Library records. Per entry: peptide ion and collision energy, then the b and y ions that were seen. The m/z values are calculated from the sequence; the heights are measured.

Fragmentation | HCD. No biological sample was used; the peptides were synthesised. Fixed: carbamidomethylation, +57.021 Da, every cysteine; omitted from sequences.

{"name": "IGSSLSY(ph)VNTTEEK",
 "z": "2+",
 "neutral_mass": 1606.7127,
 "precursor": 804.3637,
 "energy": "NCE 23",
 "mass": [147.113, 171.113, 258.145, 276.155, 345.177, 405.198, 458.261, 506.246, 545.293, 575.737, 607.293, 632.279, 675.795, 719.311, 721.336, 747.822, 788.323, 820.405, 887.391, 1001.434, 1063.434, 1102.482, 1150.466, 1203.529, 1263.550, 1332.572, 1350.583, 1437.615, 1461.615, 1494.636],
 "I": [6, 6, 10, 12, 19, 7, 18, 10, 4, 6, 9, 14, 10, 25, 25, 18, 6, 28, 8, 5, 31, 3, 100, 1, 23, 6, 10, 4, 3, 4],
 "annotation": ["y1", "b2", "b3", "y2", "b4", "y3", "b5", "y4", "b6", "y9²⁺", "y5", "y10²⁺", "y11²⁺", "y12²⁺", "y6", "y13²⁺", "b7", "y7", "b8", "b9", "y8", "b10", "y9", "b11", "y10", "b12", "y11", "y12", "b13", "y13"]}

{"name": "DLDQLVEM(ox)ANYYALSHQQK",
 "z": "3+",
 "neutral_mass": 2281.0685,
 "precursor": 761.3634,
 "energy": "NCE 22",
 "mass": [229.118, 344.145, 472.204, 585.288, 626.309, 627.321, 661.828, 684.356, 735.346, 799.867, 849.401, 905.943, 969.973, 1027.486],
 "I": [16, 9, 16, 18, 4, 4, 7, 11, 11, 64, 100, 53, 18, 33],
 "annotation": ["b2", "b3", "b4", "b5", "y10²⁺", "y5", "y11²⁺", "b6", "y12²⁺", "y13²⁺", "y14²⁺", "y15²⁺", "y16²⁺", "y17²⁺"]}

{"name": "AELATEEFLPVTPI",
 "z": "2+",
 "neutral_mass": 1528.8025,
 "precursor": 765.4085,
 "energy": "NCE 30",
 "mass": [201.087, 229.155, 314.171, 330.202, 385.208, 486.256, 526.324, 615.298, 639.408, 744.341, 891.409, 1004.494],
 "I": [4, 100, 5, 17, 2, 2, 12, 2, 2, 5, 9, 7],
 "annotation": ["b2", "y2", "b3", "y3", "b4", "b5", "y5", "b6", "y6", "b7", "b8", "b9"]}

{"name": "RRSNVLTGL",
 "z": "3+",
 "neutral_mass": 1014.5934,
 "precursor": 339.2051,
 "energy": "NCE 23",
 "mass": [132.102, 189.123, 257.646, 307.180, 363.722, 400.242, 414.246, 442.757],
 "I": [21, 11, 2, 10, 15, 13, 25, 100],
 "annotation": ["y1", "y2", "b4²⁺", "b5²⁺", "b6²⁺", "b3", "b7²⁺", "b8²⁺"]}

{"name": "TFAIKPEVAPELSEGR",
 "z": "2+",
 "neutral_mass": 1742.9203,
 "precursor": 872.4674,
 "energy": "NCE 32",
 "mass": [175.119, 232.140, 249.123, 320.160, 433.245, 561.299, 592.301, 656.349, 787.394, 858.432, 957.500, 1086.543, 1183.595, 1311.690, 1424.774, 1495.812],
 "I": [2, 3, 27, 63, 5, 3, 3, 9, 9, 7, 7, 3, 100, 14, 2, 1],
 "annotation": ["y1", "y2", "b2", "b3", "b4", "y5", "y11²⁺", "y12²⁺", "y7", "y8", "y9", "y10", "y11", "y12", "y13", "y14"]}

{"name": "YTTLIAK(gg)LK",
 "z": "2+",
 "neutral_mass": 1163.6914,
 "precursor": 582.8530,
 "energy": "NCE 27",
 "mass": [147.113, 260.197, 265.118, 343.732, 366.166, 400.274, 450.797, 479.250, 501.321, 502.335, 573.372, 592.334, 663.371, 686.456, 799.540, 900.588, 905.509, 1001.635, 1018.593],
 "I": [5, 8, 36, 2, 11, 2, 10, 14, 6, 21, 83, 6, 2, 95, 41, 100, 3, 18, 2],
 "annotation": ["y1", "y2", "b2", "y5²⁺", "b3", "y6²⁺", "y7²⁺", "b4", "y8²⁺", "y3", "y4", "b5", "b6", "y5", "y6", "y7", "b7", "y8", "b8"]}

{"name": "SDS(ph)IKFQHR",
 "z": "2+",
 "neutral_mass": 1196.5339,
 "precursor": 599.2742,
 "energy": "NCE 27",
 "mass": [175.119, 203.066, 312.178, 358.204, 370.065, 414.746, 440.236, 498.245, 555.758, 587.305, 611.244, 715.400, 758.312, 828.484, 886.371, 1023.430],
 "I": [36, 9, 21, 12, 12, 63, 31, 47, 7, 100, 2, 73, 5, 40, 5, 8],
 "annotation": ["y1", "b2", "y2", "y5²⁺", "b3", "y6²⁺", "y3", "y7²⁺", "y8²⁺", "y4", "b5", "y5", "b6", "y6", "b7", "b8"]}

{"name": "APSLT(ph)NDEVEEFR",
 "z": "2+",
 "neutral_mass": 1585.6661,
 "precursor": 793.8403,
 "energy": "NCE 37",
 "mass": [169.097, 175.119, 256.129, 322.187, 369.213, 451.230, 580.273, 679.341, 758.322, 808.384, 923.411, 1037.453],
 "I": [57, 67, 66, 90, 12, 37, 53, 62, 8, 100, 75, 89],
 "annotation": ["b2", "y1", "b3", "y2", "b4", "y3", "y4", "y5", "y12²⁺", "y6", "y7", "y8"]}

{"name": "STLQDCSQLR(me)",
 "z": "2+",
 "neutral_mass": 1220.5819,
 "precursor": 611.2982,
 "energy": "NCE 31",
 "mass": [189.087, 189.135, 302.171, 302.219, 339.174, 430.230, 430.277, 460.716, 545.257, 677.340, 792.367, 920.425, 1033.510],
 "I": [20, 12, 3, 10, 2, 2, 7, 10, 2, 36, 100, 65, 21],
 "annotation": ["b2", "y1", "b3", "y2", "y5²⁺", "b4", "y3", "y7²⁺", "b5", "y5", "y6", "y7", "y8"]}

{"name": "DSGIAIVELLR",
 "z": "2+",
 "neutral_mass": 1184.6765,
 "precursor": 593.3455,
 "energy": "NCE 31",
 "mass": [175.119, 203.066, 260.088, 288.203, 373.172, 401.287, 444.209, 530.330, 557.293, 629.398, 742.482, 813.519, 926.603, 983.625],
 "I": [5, 5, 20, 4, 14, 6, 15, 14, 4, 40, 39, 100, 3, 7],
 "annotation": ["y1", "b2", "b3", "y2", "b4", "y3", "b5", "y4", "b6", "y5", "y6", "y7", "y8", "y9"]}